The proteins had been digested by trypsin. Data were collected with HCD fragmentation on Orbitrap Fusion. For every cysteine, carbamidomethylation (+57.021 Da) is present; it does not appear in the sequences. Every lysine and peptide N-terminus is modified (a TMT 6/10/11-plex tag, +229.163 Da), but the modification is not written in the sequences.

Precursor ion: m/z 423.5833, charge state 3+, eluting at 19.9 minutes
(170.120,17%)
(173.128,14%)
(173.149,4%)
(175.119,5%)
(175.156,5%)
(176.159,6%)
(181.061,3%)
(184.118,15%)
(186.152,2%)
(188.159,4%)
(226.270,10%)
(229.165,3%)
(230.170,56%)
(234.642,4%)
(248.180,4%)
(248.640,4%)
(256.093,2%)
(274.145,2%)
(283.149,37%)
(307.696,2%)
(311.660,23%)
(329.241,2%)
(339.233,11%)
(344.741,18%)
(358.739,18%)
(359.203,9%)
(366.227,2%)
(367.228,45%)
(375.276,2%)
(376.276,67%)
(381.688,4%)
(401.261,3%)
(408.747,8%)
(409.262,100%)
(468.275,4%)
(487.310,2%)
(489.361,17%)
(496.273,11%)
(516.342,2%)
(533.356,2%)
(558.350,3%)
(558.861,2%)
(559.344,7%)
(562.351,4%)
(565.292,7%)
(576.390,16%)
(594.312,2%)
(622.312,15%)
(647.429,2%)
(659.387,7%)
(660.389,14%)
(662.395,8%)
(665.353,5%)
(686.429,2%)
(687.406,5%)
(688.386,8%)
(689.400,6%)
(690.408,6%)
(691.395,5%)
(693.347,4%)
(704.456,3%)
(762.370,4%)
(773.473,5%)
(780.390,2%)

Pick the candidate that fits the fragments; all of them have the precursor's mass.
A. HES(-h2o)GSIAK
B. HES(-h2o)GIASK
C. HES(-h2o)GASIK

Answer: C (HES(-h2o)GASIK).

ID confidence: fairly confident, 90%
Peaks accounted for:
- y(1), 376.276
- whole tag, 230.170
- b(1), 367.228
- b(3)²⁺, 283.149
- b(4)²⁺, 311.660
- y(2), 489.361
- y(3), 576.390
- b(4), 622.312
- b(1)²⁺, 184.118
- b(2), 496.273
- a(1), 339.233
- b(3), 565.292
- a(5), 665.353
- y(6), 773.473
- b(2)²⁺, 248.640
- a(2), 468.275
- b(6)-H2O, 762.370
- b(6)-H2O²⁺, 381.688
- b(5), 693.347
- y(5), 704.456
- b(3)-H2O²⁺, 274.145
- y(5)-H2O, 686.429
- int ES(-h2o)G, 256.093
- y(4), 647.429
- b(6), 780.390